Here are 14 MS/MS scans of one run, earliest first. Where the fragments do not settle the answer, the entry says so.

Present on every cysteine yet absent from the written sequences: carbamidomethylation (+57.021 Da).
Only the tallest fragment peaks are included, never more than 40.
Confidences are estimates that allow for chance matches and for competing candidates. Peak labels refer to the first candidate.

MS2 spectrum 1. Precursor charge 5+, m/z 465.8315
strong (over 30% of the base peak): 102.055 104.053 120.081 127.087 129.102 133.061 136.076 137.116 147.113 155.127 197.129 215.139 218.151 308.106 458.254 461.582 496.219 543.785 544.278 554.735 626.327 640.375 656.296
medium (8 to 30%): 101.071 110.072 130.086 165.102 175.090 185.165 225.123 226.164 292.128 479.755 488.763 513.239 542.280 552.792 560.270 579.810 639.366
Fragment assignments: y1 +K (147.11); y2 +A (218.15); y8++ (488.76); y9++ +Q (552.79); b9++ (554.74); y1-H2O (129.10); y1-NH3 (130.09); y4-NH3 (458.25); y8-H2O++ (479.76); y9-H2O++ (543.79); y9-NH3++ (544.28); a2 (175.09); imm Q (101.07); imm E (102.06); imm M (104.05)
Potential peptides: {"AMKDEEKM(ox)EIQEMQLKEAK": "possible, 40%", "AMKDEEKM(ox)ELQEMQLKEAK": "possible, 40%", "AM(ox)KDEEKMEIQEMQLKEAK": "unlikely, 10%"}

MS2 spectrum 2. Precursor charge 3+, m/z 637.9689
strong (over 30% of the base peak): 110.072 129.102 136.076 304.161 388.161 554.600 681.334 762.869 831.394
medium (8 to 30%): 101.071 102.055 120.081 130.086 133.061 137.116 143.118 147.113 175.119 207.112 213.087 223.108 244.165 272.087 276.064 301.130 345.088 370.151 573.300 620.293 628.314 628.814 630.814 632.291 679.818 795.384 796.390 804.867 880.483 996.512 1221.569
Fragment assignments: y1 +R (175.12); y2 +E (304.16); y9++ (573.30); y10++ +D (630.81); y11++ +T (681.33); y12++ +Y (762.87); y13++ +H (831.39); y13+++ (554.60); b3 +SYH (388.16); b13++ (804.87); b3-H2O (370.15); a2 (223.11); precursor-NH3+++ (632.29); int. YH (301.13); imm Q (101.07); imm E (102.06); imm H (110.07); imm Y (136.08)
Potential peptides: {"SYHYTDSLLQREN(deam)ER": "confident, 98%"}
Chemical formula: C81H122N24O30; Intensity explained: 71%

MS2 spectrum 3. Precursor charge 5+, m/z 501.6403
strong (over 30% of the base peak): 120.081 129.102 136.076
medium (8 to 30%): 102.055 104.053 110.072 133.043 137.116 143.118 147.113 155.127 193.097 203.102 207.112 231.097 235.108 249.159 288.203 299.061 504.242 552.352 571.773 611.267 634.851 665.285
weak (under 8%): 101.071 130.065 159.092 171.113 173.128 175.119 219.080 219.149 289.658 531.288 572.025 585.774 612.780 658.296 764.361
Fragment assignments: y1 +K (147.11); y6 (665.29); y7 +V (764.36); y9++ +DK (504.24); y10++ +Y (585.77); b10++ (611.27); y1-H2O (129.10); a2 (193.10); imm Q (101.07); imm E (102.06); imm M (104.05); imm H (110.07); imm Y (136.08); imm W (159.09)
Potential peptides: {"GYKWAEYHADIYDKVSGDMQK": "probable, 90%"}
Chemical formula: C113H162N28O35S; Intensity explained: 51%

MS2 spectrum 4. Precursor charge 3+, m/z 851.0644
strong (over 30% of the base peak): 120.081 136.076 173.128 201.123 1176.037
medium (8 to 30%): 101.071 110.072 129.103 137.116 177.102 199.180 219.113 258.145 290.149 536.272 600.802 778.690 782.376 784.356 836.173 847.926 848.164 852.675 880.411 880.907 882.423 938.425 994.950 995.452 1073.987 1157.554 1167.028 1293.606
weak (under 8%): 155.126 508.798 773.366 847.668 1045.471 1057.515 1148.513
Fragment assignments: y4 (536.27); y10 (1293.61); y14++ (880.41); y16++ +NN(deam) (994.95); y17++ +T (1045.47); y18++ +G (1073.99); y20++ +GF (1176.04); y20+++ (784.36); b2 +TV (201.12); b3 +G (258.15); y1-H2O (129.10); y20-H2O++ (1167.03); a2 (173.13); imm H (110.07); imm F (120.08); imm Y (136.08); y14++ 13C (880.91); y16++ 13C (995.45)
Potential peptides: {"TVGFGTNN(deam)SEHITYLEHNPYEK": "possible, 55%", "TVGFGTN(deam)NSEHITYLEHNPYEK": "unlikely, 30%", "TVGFGTNNSEHITYLEHN(deam)PYEK": "unlikely, 5%"}
Positional isomers that this scan does not fully resolve.

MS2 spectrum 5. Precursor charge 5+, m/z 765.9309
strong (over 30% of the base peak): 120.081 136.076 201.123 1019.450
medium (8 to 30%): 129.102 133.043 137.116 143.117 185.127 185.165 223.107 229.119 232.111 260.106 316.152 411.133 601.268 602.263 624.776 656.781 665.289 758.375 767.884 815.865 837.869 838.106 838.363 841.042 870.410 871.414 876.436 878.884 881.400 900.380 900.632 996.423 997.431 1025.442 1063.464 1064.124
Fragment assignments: y10++ (601.27); y11++ +Q (665.29); y21+++ (841.04); y25+++ (996.42); y26+++ +S (1025.44); b2 +DL (229.12); b3 +S (316.15); y11-NH3++ (656.78); a2 (201.12); int. CV-CO (232.11); int. CV (260.11); int. SYC (411.13); imm F (120.08); imm C(cam) (133.04); imm Y (136.08)
Potential peptides: {"DLSYCLSGMYDHRYGDSEFTVQSTTGHCVHM(ox)R": "possible, 45%", "DLSYCLSGM(ox)YDHRYGDSEFTVQSTTGHCVHMR": "unlikely, 15%", "anything else": "possible, 40%"}
Positional isomers that this scan does not fully resolve.

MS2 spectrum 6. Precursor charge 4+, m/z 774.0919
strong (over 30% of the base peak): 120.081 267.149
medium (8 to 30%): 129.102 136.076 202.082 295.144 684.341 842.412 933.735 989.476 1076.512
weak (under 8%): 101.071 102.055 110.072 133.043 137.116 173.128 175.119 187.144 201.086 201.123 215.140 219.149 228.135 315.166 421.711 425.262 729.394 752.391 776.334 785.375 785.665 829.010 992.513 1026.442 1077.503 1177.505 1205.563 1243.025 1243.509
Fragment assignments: y1 +R (175.12); y3 +HL (425.26); y6 +GSD (684.34); y7 +T (785.38); y8 +G (842.41); y8++ (421.71); y9 +F (989.48); y10 +S (1076.51); y11 +E (1205.56); y14++ +CGE (776.33); y21++ (1177.51); y22++ +M (1243.03); y22+++ (829.01); y25+++ +SNL (933.74); b2 +FF (295.14); a2 (267.15); int. SN (202.08); int. NL (228.14); int. SNL (315.17); imm E (102.06); imm H (110.07); imm F (120.08); imm C(cam) (133.04)
Potential peptides: {"FFSNLMDSGRCNLCGEESFGTGSDHLR": "probable, 90%"}
Chemical formula: C128H193N39O45S3; Intensity explained: 73%

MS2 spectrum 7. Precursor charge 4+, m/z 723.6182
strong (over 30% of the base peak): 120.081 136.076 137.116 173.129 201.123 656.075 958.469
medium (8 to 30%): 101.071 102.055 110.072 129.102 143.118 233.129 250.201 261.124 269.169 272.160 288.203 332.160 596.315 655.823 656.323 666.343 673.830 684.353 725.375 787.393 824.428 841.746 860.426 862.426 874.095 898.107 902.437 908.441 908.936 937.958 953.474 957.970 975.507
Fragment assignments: y7 (824.43); y8 +E (953.47); y11++ +HQL (666.34); b2 +SL (201.12); b3 +A (272.16); y1-H2O (129.10); y2-NH3 (261.12); a2 (173.13); int. APY (332.16); imm Q (101.07); imm E (102.06); imm H (110.07); imm F (120.08); imm Y (136.08)
Potential peptides: {"SLAPYAQDTQEKLNHQLEGLTFQMK with an M+1 precursor": "possible, 55%", "anything else": "possible, 45%"}

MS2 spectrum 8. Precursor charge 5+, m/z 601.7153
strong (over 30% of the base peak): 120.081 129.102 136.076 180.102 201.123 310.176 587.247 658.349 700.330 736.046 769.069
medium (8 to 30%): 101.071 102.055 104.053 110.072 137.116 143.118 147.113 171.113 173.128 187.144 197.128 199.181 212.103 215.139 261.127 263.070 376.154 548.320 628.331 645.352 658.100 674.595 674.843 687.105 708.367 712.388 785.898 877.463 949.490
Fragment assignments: y1 +K (147.11); y2 +Y (310.18); y19+++ (736.05); y20+++ +V (769.07); b2 +IM(ox) (261.13); b3 +D (376.15); b5 +PN (587.25); b6 +I (700.33); y1-H2O (129.10); b2-CH4SO (197.13); imm Q (101.07); imm E (102.06); imm M (104.05); imm H (110.07); imm Y (136.08)
Potential peptides: {"IM(ox)DPNIVGSEHYDVARGVQKILQDYK": "probable, 90%"}
Chemical formula: C132H210N36O42S; Intensity explained: 47%

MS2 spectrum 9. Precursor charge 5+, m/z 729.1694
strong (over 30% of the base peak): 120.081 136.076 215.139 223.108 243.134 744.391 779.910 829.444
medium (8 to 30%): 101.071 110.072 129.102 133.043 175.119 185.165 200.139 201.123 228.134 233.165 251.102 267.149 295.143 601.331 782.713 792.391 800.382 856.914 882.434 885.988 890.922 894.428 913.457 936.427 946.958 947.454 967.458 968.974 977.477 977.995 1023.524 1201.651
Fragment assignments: y1 +R (175.12); y9 (1201.65); y9++ (601.33); y12++ +SQA (744.39); y13++ +A (779.91); y14++ +V (829.44); y15++ +L (885.99); b2 +IE (243.13); b18++ (936.43); a2 (215.14); int. LN-CO (200.14); int. SL (201.12); int. LN (228.13); imm Q (101.07); imm H (110.07); imm C(cam) (133.04); imm Y (136.08)
Potential peptides: {"IESSSASLAN(deam)GHTLDLNCLVASQAPHTITWYKR": "possible, 40%", "IESSSASLANGHTLDLN(deam)CLVASQAPHTITWYKR": "unlikely, 20%", "anything else": "possible, 40%"}
Positional isomers that this scan does not fully resolve.

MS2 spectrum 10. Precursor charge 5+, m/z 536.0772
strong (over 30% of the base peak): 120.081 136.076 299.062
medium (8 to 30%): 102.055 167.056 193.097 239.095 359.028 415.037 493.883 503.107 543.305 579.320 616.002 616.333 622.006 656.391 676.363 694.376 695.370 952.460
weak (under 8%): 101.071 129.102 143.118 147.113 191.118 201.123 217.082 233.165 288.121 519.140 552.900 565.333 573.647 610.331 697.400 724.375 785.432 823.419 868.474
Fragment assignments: y1 +K (147.11); y11++ (697.40); y14++ +DNI (868.47); y14+++ (579.32); y15+++ +Q (622.01); y16+++ +Y (676.36); y17+++ +G (695.37); y18+++ +S (724.38); y1-H2O (129.10); a2 (191.12); int. ASE (288.12); imm Q (101.07); imm E (102.06); imm F (120.08); imm Y (136.08)
Potential peptides: {"FASEASGYQDNIARLEEEIRHLK": "probable, 90%"}
Chemical formula: C116H182N34O39; Intensity explained: 40%

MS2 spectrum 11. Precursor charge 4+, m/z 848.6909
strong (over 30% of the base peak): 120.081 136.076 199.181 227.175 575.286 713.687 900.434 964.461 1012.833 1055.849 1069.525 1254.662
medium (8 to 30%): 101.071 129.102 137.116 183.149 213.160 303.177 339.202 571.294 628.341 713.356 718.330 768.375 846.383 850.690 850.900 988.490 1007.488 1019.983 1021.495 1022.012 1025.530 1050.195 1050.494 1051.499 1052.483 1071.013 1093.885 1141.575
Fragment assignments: y2 +QR (303.18); y7 (846.38); y9++ +FR (575.29); y13++ (768.38); y15++ +TY (900.43); y16++ +Q (964.46); y18++ +PI (1069.53); y18+++ (713.36); y26+++ (1012.83); y27+++ +E (1055.85); b2 +LL (227.18); b10 (1141.58); b10++ (571.29); b11 +L (1254.66); a2 (199.18); int. PIQ (339.20); imm Q (101.07); imm F (120.08); imm Y (136.08); y18+++ 13C (713.69)
Potential peptides: {"LLEGEESRINLPIQTYSALN(deam)FRETSPEQR": "probable, 90%"}
Chemical formula: C147H235N41O51; Intensity explained: 68%

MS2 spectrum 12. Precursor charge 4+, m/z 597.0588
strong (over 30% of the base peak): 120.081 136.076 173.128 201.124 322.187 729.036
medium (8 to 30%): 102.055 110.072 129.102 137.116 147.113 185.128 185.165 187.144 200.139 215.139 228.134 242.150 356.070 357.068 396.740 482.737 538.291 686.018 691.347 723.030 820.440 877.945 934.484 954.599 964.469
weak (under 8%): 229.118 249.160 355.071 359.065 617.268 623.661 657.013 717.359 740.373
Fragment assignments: y2 +FR (322.19); y6++ (396.74); y13++ (820.44); y14++ +D (877.95); y15++ +L (934.48); y16+++ +T (657.01); y17+++ +S (686.02); y18+++ +E (729.04); b2 +SI (201.12); a2 (173.13); int. TL-CO (187.14); int. TL (215.14); int. LD (229.12); imm E (102.06); imm F (120.08)
Potential peptides: {"SIESTLDDLFRNSDVKKDFR": "probable, 90%"}
Chemical formula: C103H165N29O36; Intensity explained: 49%

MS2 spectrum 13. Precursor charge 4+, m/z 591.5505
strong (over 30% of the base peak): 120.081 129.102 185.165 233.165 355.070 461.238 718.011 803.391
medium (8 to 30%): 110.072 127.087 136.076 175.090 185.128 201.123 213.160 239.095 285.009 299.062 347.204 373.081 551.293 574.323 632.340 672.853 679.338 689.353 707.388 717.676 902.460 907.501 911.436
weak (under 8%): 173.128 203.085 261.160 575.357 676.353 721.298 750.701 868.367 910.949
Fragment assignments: y3 +ATR (347.20); y5 +GF (551.29); y7 +GV (707.39); y9 +SL (907.50); y18+++ (679.34); y19+++ +D (717.68); y20+++ +V (750.70); b2 +LV (213.16); a2 (185.17); imm F (120.08); imm Y (136.08); y19+++ 13C (718.01)
Potential peptides: {"LVDSKNFDDYMKSLGVGFATR": "probable, 90%"}
Chemical formula: C105H163N27O33S; Intensity explained: 38%

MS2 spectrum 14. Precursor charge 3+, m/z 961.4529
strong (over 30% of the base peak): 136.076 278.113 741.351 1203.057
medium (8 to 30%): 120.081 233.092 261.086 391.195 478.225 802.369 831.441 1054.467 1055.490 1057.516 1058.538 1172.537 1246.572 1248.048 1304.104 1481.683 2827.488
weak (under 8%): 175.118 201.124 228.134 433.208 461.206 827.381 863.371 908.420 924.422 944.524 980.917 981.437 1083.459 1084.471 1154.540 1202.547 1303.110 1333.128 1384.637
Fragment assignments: y8 (1057.52); y9 +D (1172.54); y11 +PD (1384.64); y12 +P (1481.68); y12++ (741.35); y14++ +AT (827.38); y17++ +FFC (1054.47); y19++ +SI (1154.54); y20++ +P (1203.06); y21++ +S (1246.57); y22++ +L (1303.11); b2 +YN (278.11); b3 +L (391.20); b4 +S (478.23); b2-NH3 (261.09); b4-NH3 (461.21); int. LS (201.12); int. NL (228.13); imm F (120.08); imm Y (136.08)
Potential peptides: {"YNLSPSIFFCATPPDDGNLCRFYK": "probable, 90%"}
Chemical formula: C131H188N32O38S2; Intensity explained: 72%

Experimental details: Sample species: Homo sapiens. Sample conditions: material: prostate tissue (FFPE radical prostatectomy); extract: whole cell protein extract, SAX fractionated; method: Super-SILAC spike-in reference, Q Exactive. Protease used: trypsin. Spectra were acquired by HCD fragmentation.